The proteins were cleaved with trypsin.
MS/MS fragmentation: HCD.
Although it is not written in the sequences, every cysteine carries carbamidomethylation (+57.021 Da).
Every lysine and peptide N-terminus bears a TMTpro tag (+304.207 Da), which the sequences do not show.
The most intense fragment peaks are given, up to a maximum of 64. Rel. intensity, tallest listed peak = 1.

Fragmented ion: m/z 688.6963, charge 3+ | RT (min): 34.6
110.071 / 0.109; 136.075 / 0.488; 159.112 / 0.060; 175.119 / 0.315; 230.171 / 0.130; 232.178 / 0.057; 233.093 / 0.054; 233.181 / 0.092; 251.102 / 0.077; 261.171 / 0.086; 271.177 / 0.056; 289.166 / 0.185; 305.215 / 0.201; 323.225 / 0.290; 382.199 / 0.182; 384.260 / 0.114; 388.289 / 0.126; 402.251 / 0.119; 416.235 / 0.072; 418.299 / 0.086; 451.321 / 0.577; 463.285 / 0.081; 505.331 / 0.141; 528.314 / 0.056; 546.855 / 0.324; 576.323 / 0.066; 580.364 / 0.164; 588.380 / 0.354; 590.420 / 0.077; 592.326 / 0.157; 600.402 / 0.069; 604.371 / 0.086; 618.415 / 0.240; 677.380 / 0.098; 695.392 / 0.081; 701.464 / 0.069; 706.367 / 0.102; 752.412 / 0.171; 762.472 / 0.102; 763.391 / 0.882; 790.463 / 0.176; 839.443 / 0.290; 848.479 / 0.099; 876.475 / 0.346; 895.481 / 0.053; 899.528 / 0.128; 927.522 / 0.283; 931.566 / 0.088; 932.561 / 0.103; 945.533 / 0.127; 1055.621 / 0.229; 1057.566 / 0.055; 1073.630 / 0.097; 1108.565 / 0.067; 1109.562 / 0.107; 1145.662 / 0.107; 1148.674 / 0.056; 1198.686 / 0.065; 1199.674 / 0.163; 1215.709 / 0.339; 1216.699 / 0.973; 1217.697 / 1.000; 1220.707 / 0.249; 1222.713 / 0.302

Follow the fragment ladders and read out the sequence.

Precursor m/z 688.6963, charge 3+, neutral mass 2063.067 Da.

Starting from water plus a proton (19.018), the y series reads from the C-terminus:
y1 451.321: +432.303 = K(+304.21)
y2 580.364: +129.043 = E
y3 695.392: +115.028 = D
y4 752.412: +57.020 = G
y5 839.443: +87.031 = S
Final y -> MH+: 1224.63 = unidentified residues

b series read N-terminus first; origin at a proton (1.007):
b2 463.285: +462.278 = tentatively A + S, or G + T, after taking off the terminal +304.21, order unknown
b3 592.326: +129.041 = E
b4 706.367: +114.041 = N
b5 763.391: +57.024 = G
b6 876.475: +113.084 = L/I

Across the two ladders, b 876.475 to the complement of y 839.443: 349.16 = unidentified residues

Sequence with mass gaps: (462.278 Da)ENGL(349.16 Da)SGDEK. Read L as L or I.

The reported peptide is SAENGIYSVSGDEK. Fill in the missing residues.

462.278 Da is (tmtpro)-SA, whose residues add up to 462.276.
349.16 Da is YSV, whose residues add up to 349.164.
The whole peptide comes to 2063.067 Da, against 2063.067 measured.

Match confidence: very high
Peak annotations: 451.321: y1; 580.364: y2; 695.392: y3; 752.412: y4; 839.443: y5; 463.285: b2; 592.326: b3; 706.367: b4; 763.391: b5; 876.475: b6; 677.380: y3-H2O; 1108.565: b8-H2O; 848.479: a6; 136.075: imm Y; 305.215: intact tag